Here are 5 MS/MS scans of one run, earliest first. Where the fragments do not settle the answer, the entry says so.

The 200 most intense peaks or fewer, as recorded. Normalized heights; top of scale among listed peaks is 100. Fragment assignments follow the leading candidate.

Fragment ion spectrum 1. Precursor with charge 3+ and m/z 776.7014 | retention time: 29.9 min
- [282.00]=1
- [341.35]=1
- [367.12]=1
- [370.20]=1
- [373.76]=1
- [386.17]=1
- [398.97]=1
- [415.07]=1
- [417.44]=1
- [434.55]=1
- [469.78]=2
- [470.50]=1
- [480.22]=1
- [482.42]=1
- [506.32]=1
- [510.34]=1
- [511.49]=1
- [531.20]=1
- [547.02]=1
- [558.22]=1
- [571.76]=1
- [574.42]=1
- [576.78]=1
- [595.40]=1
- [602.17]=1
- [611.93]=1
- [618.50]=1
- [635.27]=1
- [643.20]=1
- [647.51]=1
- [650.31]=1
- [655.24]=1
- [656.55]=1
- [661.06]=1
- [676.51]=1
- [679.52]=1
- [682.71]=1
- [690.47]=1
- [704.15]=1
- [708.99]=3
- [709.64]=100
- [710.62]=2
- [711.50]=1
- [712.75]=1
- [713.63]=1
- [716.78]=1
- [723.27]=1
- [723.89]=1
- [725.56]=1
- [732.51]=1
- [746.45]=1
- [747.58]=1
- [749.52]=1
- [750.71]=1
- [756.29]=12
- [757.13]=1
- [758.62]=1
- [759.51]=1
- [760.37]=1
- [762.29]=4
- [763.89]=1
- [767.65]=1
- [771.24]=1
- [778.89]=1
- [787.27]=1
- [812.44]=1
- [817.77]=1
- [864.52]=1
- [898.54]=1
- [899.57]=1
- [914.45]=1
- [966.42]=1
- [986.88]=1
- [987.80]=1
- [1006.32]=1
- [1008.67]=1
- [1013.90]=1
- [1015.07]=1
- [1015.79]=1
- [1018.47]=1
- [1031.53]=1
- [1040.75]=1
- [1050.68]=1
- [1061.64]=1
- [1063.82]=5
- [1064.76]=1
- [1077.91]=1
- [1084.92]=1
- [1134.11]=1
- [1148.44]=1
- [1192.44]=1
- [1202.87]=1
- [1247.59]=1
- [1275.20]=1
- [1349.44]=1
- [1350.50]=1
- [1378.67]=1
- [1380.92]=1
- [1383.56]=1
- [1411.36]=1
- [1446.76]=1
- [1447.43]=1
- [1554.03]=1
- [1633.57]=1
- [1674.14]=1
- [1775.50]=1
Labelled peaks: 709.64 y(13)++
Sequence: GRGQGN[+0.9840]WGPPGGEM[+15.9949]TFSIPTHK
How sure: 20%
Other contenders: GRGQGNWGPPGGEM[+15.9949]TFSIPTHK as its M+1 isotope (confidence 5%); GRGQ[+0.9840]GNWGPPGGEM[+15.9949]TFSIPTHK (confidence 5%); none of these (confidence 70%)
Measured neutral mass: 2327.082 Da

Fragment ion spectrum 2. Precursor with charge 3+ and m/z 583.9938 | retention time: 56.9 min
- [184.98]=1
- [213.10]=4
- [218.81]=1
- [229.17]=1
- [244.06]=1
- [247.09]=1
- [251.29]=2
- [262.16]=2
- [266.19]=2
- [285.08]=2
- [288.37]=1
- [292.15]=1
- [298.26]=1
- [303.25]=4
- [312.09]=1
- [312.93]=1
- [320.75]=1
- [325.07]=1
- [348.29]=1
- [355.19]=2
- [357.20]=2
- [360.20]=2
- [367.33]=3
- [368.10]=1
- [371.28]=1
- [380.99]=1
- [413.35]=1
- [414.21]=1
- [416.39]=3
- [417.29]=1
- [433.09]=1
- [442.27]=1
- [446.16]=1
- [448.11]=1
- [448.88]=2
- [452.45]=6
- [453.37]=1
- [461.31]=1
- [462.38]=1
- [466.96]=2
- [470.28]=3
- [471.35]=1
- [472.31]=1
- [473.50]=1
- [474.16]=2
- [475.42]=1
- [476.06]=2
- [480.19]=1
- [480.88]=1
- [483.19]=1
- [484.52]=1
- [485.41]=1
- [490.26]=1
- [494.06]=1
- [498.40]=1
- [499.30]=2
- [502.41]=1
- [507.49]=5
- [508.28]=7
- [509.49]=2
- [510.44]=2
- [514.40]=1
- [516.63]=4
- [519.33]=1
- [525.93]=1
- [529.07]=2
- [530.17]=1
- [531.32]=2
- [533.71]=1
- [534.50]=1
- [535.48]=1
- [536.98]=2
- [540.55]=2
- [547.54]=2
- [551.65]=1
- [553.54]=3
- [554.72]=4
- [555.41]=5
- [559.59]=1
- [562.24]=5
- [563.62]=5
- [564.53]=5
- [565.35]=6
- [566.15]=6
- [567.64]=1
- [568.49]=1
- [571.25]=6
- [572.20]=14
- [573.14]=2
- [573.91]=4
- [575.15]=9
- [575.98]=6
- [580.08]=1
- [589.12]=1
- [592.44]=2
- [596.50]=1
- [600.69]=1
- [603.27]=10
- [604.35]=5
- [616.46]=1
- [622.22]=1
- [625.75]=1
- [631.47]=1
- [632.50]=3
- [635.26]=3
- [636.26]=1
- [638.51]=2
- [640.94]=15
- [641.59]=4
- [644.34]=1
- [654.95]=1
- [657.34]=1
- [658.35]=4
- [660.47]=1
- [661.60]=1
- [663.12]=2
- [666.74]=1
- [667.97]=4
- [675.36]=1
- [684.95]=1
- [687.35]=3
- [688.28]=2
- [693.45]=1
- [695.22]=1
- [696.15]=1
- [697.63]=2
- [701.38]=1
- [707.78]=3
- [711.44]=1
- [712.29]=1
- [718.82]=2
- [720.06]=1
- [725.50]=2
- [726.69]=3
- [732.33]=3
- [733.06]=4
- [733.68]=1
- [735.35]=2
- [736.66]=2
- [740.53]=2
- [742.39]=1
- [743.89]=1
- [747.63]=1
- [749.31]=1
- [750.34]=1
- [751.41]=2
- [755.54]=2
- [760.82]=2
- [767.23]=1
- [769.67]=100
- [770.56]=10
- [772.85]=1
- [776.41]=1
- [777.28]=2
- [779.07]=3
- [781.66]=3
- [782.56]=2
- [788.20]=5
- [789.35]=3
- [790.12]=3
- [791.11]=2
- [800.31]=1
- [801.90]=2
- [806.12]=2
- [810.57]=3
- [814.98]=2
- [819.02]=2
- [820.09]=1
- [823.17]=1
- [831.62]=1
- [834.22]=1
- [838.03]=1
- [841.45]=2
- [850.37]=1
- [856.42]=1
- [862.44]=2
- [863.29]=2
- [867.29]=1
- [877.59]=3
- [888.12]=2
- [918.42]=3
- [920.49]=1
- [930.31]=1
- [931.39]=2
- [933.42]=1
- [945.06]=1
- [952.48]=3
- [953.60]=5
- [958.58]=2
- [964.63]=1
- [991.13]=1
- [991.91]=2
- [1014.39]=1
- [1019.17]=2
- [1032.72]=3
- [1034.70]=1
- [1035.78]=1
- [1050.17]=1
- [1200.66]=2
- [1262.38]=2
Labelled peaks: 285.08 b(3), 470.28 b(5), 471.35 b(5) 13C, 565.35 b(6)-H2O, 575.15 y(5), 640.94 y(12)++, 819.02 y(16)++, 952.48 y(8)
Sequence: LNGKGLGTGTLYIAESR
How sure: 90%
Other contenders: nothing close
Formula: C76H128N22O25; Error: +10.0 ppm; Matched intensity: 8%; Bond coverage: 5 of 16; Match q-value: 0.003; Measured neutral mass: 1748.960 Da

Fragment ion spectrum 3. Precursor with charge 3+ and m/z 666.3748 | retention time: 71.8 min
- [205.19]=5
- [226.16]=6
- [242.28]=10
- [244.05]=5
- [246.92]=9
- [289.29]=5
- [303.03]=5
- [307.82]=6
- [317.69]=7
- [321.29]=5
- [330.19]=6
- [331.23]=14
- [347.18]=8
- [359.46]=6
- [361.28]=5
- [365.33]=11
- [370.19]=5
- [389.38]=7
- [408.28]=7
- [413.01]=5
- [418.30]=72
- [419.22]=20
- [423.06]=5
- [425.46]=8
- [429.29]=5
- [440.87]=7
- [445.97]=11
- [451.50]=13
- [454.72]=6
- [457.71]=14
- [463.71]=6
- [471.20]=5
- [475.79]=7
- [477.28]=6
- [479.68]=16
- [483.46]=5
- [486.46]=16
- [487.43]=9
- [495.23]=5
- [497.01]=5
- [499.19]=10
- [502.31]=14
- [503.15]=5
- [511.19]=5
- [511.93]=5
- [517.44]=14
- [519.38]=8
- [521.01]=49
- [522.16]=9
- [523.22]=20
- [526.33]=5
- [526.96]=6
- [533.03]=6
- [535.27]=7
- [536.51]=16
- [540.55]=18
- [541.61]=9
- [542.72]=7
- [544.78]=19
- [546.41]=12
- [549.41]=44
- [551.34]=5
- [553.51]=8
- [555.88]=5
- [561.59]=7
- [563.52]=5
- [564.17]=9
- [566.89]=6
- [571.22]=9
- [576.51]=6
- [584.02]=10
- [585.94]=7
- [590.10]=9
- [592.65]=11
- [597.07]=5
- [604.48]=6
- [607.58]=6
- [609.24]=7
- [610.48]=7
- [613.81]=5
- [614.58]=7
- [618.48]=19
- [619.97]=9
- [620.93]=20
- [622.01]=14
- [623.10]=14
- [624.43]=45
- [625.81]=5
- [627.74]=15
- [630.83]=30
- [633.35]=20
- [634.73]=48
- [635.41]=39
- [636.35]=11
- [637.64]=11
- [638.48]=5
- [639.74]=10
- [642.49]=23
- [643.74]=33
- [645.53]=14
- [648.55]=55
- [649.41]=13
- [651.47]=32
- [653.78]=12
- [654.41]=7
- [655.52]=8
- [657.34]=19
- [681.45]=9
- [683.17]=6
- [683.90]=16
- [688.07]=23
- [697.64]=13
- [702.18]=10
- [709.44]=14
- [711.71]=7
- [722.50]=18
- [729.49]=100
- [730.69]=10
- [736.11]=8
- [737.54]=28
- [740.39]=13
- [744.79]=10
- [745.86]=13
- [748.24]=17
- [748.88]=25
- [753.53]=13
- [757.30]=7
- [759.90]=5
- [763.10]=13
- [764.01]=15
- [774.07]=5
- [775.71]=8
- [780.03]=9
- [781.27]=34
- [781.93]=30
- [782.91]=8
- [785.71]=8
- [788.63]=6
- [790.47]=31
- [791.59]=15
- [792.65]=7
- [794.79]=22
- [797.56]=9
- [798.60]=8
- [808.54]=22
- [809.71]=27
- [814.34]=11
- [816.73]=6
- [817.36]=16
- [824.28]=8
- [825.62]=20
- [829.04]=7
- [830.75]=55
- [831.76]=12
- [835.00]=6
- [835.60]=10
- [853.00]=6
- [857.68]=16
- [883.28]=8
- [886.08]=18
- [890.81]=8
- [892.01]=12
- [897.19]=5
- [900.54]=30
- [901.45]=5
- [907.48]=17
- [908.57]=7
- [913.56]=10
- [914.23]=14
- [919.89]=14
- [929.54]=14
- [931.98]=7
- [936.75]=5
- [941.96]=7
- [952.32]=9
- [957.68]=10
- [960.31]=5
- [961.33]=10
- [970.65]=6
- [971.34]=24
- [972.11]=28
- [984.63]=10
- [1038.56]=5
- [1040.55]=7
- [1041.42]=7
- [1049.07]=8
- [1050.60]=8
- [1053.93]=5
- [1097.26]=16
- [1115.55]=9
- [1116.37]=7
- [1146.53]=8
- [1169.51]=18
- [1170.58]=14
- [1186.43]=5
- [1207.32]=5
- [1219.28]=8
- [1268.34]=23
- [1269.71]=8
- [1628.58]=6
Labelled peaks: 331.23 y(3), 418.30 y(4), 419.22 y(4) 13C, 521.01 y(10)++, 549.41 y(11)++, 624.43 b(6), 630.83 y(12)++, 634.73 b(12)++, 729.49 y(7), 737.54 b(7), 790.47 b(15)++, 900.54 b(8), 901.45 b(8) 13C, 957.68 b(9), 1040.55 y(10)
Sequence: PVTLNVLYGPDVPTISPSK
How sure: 90%
Other contenders: nothing close
Formula: C92H149N21O28; Error: +7.2 ppm; Matched intensity: 21%; Bond coverage: 7 of 18; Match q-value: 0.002; Measured neutral mass: 1996.103 Da

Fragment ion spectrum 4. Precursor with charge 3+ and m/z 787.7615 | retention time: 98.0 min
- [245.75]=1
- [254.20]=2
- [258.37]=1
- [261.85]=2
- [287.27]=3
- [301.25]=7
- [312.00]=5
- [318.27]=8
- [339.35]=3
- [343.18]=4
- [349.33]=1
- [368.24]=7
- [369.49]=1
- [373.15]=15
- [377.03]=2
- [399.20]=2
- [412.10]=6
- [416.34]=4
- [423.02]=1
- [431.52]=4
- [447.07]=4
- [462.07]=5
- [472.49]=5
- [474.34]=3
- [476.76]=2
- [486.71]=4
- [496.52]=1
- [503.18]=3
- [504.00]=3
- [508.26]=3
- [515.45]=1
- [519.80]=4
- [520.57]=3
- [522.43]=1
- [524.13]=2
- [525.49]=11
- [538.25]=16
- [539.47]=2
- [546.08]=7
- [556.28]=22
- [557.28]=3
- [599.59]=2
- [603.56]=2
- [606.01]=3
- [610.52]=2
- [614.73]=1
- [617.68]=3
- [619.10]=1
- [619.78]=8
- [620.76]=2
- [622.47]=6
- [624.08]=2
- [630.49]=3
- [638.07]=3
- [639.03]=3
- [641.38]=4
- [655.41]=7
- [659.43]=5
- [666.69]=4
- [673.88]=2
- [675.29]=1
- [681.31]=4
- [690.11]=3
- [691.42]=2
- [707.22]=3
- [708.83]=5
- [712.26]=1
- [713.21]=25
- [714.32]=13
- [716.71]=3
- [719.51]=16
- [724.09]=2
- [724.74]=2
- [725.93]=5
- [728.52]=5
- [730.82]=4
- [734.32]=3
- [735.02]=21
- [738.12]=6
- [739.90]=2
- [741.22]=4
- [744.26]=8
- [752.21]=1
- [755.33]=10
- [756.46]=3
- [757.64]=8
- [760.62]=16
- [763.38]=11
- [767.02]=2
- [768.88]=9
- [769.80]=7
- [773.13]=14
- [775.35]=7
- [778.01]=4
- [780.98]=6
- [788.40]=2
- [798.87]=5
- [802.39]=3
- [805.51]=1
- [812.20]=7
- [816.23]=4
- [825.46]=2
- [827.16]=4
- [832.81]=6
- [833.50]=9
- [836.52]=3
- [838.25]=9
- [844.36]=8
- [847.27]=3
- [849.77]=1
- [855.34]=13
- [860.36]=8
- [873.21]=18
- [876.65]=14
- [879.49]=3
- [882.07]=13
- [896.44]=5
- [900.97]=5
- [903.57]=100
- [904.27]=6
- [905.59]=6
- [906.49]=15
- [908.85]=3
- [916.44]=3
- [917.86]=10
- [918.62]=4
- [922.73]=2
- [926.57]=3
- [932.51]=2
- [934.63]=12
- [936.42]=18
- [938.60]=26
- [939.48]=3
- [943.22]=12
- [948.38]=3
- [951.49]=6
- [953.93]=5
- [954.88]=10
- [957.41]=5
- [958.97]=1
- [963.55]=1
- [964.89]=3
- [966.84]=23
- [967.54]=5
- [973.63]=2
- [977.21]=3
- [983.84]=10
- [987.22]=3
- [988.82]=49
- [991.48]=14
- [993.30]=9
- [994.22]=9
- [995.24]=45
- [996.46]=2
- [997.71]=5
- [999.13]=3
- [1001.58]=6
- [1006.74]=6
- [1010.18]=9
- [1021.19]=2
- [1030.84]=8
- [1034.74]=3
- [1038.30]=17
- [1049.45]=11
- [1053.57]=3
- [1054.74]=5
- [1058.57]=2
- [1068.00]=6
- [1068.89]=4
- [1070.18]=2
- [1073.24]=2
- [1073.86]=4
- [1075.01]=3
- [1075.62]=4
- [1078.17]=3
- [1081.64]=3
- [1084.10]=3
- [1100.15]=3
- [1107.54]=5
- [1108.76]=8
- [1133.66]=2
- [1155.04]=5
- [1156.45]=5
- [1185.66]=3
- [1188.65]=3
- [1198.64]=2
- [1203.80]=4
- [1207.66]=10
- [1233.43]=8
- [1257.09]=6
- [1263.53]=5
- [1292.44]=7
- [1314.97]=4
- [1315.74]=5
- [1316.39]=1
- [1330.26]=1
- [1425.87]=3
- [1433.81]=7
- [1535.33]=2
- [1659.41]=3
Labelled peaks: 373.15 y(3), 525.49 b(10)++, 538.25 b(6)-H2O, 556.28 b(6), 557.28 b(6) 13C, 713.21 y(12)++ or y(6)-NH3, 855.34 y(14)++, 882.07 b(16)++, 903.57 y(15)++, 936.42 b(9), 938.60 b(17)++, 988.82 y(17)++, 995.24 b(18)++, 1038.30 y(18)++, 1049.45 b(10)
Sequence: SQAVGLPPWLQDPELMLLPEK
How sure: 99%
Other contenders: nothing close
Formula: C109H173N25O31S; Error: +7.5 ppm; Matched intensity: 30%; Bond coverage: 9 of 20; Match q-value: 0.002; Measured neutral mass: 2360.263 Da

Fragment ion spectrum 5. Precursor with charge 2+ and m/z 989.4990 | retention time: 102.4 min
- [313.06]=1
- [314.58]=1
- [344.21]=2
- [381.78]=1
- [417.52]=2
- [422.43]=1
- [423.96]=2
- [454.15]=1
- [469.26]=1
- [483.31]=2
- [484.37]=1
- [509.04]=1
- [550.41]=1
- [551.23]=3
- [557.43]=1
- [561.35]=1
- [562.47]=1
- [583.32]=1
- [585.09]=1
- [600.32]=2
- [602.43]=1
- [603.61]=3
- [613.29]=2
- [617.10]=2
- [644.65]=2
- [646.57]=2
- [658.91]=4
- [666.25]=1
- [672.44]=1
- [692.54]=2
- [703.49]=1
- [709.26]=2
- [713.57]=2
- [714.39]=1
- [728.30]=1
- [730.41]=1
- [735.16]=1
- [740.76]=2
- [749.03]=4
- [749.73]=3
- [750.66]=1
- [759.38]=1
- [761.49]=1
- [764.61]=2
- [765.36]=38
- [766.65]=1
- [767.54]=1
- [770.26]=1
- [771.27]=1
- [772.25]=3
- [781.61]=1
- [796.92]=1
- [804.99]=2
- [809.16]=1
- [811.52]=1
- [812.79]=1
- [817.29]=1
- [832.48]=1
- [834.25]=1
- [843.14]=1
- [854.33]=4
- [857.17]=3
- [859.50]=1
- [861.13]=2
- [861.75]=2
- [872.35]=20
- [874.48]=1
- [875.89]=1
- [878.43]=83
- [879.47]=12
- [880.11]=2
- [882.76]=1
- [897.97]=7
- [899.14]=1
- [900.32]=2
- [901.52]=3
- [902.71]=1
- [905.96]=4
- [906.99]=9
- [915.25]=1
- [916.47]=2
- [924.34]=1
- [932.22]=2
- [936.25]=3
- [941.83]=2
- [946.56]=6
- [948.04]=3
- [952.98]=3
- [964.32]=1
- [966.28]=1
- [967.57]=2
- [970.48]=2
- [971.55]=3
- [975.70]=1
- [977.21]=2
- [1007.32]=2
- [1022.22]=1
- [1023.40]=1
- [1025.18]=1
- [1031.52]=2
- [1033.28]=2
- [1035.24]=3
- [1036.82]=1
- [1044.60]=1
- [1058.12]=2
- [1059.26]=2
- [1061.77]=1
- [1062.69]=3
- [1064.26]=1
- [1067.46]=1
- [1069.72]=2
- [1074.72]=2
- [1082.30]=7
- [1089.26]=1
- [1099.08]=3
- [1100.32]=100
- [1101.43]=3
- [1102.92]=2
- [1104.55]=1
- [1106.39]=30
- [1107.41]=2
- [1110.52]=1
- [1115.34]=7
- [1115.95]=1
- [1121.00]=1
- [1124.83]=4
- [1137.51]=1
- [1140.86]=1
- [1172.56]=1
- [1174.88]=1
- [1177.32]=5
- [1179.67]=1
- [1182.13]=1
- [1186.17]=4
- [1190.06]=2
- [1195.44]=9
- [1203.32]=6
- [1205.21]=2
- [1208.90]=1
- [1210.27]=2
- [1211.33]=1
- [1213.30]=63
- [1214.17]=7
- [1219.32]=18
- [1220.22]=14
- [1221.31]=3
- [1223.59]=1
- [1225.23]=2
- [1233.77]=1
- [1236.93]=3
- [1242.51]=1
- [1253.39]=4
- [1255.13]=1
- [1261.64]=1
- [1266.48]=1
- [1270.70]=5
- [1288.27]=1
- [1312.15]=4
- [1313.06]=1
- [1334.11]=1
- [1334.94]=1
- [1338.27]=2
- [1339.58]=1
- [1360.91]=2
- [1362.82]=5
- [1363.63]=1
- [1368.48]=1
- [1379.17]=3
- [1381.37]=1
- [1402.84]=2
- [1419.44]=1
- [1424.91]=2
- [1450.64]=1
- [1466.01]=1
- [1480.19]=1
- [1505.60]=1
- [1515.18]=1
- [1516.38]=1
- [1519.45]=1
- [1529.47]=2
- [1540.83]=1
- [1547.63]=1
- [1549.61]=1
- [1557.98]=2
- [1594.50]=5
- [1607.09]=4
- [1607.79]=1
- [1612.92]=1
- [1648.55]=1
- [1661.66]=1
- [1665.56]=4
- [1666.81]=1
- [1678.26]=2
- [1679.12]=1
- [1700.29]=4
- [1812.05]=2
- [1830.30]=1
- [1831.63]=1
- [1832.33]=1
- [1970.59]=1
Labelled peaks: 765.36 y(7), 854.33 b(9)-H2O, 872.35 b(9), 878.43 y(8), 879.47 y(8) 13C, 1082.30 b(11)-H2O, 1100.32 b(11), 1101.43 b(11) 13C, 1106.39 y(10), 1107.41 y(10) 13C, 1195.44 b(12)-H2O, 1213.30 b(12), 1214.17 b(12) 13C, 1219.32 y(11), 1220.22 y(11) 13C, 1594.50 b(16), 1665.56 b(17)
Sequence: GIEAGSEDIDILPNGLAFF
How sure: 90%
Other contenders: nothing close
Formula: C90H136N20O30; Error: +5.2 ppm; Matched intensity: 57%; Bond coverage: 6 of 18; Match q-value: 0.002; Measured neutral mass: 1976.983 Da

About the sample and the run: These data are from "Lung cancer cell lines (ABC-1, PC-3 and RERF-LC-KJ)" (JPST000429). Source organism: Homo sapiens. The sample: strain: ABC-1; material: cells; health: lung adenocarcinoma. The proteins had been digested by trypsin. Instrument: LTQ Orbitrap; fragmentation: CID. Low-resolution MS/MS; allow 0.5 m/z on fragment masses.